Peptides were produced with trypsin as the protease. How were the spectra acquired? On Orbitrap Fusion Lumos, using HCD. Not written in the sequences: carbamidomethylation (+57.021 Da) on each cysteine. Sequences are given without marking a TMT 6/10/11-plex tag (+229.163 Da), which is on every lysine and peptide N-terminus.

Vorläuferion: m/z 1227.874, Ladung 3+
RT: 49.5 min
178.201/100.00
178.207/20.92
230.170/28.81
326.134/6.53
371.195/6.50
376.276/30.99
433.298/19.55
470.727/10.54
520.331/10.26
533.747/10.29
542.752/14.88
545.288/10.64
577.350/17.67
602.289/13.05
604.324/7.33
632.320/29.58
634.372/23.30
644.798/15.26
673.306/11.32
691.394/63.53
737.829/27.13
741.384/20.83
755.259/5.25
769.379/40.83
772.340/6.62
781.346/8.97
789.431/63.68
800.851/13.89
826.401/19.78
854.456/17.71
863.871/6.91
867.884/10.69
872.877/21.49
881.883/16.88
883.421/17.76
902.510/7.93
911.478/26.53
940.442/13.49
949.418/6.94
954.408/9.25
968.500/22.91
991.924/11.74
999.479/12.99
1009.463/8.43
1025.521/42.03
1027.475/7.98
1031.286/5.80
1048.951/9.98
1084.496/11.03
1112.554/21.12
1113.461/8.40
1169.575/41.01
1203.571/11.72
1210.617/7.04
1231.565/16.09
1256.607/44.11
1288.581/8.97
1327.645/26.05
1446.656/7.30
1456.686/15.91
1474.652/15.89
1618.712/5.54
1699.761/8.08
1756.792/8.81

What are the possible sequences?
GGSGGSHGGGSGFGGESGGSYGGGEEASGSGGGYGGGSGK
Certainty: 0.99
Other possibilities: -

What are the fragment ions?
230.170: tag ion, 376.276: y1, 433.298: y2, 470.727: b10(2+), 520.331: y3, 533.747: b12-H2O(2+), 542.752: b12(2+), 545.288: b5, 577.350: y4, 604.324: a6, 632.320: b6, 634.372: y5, 644.798: b14(2+), 673.306: b15(2+), 691.394: y6, 737.829: b16(2+), 741.384: a7, 769.379: b7, 772.340: b17-H2O(2+), 781.346: b17(2+), 800.851: b18-H2O(2+), 826.401: b8, 854.456: y7, 872.877: b20-H2O(2+), 881.883: b20(2+), 883.421: b9, 911.478: y8, 940.442: b10, 954.408: b21-H2O(2+), 968.500: y9, 991.924: b22(2+), 999.479: a11, 1009.463: b11-H2O, 1025.521: y10, 1027.475: b11, 1048.951: b24(2+), 1084.496: b12, 1112.554: y11, 1113.461: b25(2+), 1169.575: y12, 1203.571: a13, 1231.565: b13, 1256.607: y13, 1288.581: b14, 1327.645: y14, 1446.656: a16, 1456.686: y15, 1474.652: b16, 1618.712: b18, 1699.761: y18, 1756.792: y19